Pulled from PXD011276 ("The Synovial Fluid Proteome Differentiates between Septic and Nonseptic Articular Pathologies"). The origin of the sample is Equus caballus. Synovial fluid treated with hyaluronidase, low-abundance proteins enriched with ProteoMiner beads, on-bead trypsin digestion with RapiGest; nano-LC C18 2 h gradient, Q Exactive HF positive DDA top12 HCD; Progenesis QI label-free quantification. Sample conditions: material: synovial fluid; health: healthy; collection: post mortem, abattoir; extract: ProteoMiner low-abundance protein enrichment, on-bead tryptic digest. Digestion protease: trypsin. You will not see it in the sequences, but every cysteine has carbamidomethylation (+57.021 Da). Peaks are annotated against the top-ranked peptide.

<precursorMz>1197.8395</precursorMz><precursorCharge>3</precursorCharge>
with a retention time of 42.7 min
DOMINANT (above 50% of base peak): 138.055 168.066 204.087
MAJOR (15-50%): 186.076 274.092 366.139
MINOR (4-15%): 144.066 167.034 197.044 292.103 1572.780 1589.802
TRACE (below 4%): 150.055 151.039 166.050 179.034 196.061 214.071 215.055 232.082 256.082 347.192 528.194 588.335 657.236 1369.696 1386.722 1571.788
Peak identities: nothing assigned
Best match: unknown
Observed mass: 3590.497 Da